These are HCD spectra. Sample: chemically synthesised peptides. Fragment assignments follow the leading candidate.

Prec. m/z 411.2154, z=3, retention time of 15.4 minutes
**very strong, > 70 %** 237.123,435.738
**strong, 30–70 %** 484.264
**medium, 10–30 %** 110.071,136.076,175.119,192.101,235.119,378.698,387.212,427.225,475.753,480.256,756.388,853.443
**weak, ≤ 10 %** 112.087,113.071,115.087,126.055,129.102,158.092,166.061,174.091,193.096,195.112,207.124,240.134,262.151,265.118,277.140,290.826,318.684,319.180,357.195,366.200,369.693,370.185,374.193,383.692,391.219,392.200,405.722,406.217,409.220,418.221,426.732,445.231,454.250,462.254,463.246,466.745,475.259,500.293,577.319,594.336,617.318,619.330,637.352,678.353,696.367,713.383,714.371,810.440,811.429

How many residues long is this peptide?
10 amino acid residues.

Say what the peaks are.
- 175.119: y1 +R
- 262.151: y2 +S
- 409.220: y3 +F
- 480.256: y4 +A
- 318.684: y5++ +R
- 387.212: y6++ +H
- 435.738: y7++ +P
- 290.826: y7+++
- 484.264: y8++ +P
- 265.118: b2 +TY
- 158.092: y1-NH3
- 619.330: y5-NH3
- 756.388: y6-NH3
- 378.698: y6-NH3++
- 853.443: y7-NH3
- 426.732: y7-H2O++
- 427.225: y7-NH3++
- 475.259: y8-H2O++
- 475.753: y8-NH3++
- 237.123: a2
- 195.112: PP internal
- 207.124: PH-CO internal
- 235.119: PH internal
- 391.219: PHR internal
- 462.254: PHRA internal
- 110.071: immonium H
- 112.087: immonium R-NH3
- 136.076: immonium Y

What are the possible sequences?
- TYPPHRAFSR [very strong]